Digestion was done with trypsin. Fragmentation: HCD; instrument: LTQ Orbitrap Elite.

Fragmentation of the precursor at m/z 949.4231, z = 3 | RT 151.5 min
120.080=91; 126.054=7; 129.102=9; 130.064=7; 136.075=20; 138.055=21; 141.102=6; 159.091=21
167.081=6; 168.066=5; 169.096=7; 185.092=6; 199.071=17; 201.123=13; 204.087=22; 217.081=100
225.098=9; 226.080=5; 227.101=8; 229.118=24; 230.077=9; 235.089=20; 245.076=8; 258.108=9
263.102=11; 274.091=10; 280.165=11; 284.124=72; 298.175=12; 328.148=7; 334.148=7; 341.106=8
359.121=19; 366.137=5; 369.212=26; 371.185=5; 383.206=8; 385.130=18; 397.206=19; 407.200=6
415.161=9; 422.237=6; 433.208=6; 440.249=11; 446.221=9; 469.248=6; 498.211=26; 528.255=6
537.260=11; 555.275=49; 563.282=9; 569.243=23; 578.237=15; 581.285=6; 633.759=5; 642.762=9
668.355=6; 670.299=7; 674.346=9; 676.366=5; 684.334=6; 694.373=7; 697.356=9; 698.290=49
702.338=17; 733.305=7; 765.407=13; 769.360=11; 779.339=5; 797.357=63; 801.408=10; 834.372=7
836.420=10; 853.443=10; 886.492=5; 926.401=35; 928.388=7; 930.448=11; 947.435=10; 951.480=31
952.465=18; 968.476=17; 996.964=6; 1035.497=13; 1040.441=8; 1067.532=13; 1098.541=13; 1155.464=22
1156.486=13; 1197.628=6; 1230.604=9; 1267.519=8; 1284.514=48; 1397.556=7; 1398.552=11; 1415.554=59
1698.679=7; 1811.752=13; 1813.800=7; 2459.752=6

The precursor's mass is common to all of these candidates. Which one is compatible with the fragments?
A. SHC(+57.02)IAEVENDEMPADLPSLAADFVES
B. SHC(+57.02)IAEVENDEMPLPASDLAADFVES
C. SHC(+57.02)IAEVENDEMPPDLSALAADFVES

(A)
b and y ions that find a matching peak: 17 for A, 14 for B and 14 for C.

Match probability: 99%
Assignments:
120.080 imm F
141.102 internal PA-CO
167.081 internal PS-H2O
169.096 internal PA
185.092 internal PS
201.123 internal SL
217.081 y2-H2O
225.098 b2
229.118 internal EV
230.077 internal ND
235.089 y2
245.076 internal DE
258.108 internal AAD
263.102 internal DF
280.165 internal LPS-H2O
284.124 internal PAD
298.175 internal LPS
341.106 internal END-H2O
359.121 internal END
369.212 internal PSLA
385.130 b3
397.206 internal PADL
415.161 internal MPAD
433.208 internal ADFV
440.249 internal PSLAA
498.211 b4
555.275 internal PSLAAD
569.243 b5
578.237 b10++
633.759 b11-H2O++
642.762 b11++
670.299 a6
698.290 b6
769.360 a7
779.339 b7-H2O
797.357 b7
926.401 b8
1035.497 y10
1040.441 b9
1155.464 b10
1284.514 b11
1397.556 b12-H2O
1398.552 b12-H2O isotope
1415.554 b12
1698.679 b15
1811.752 b16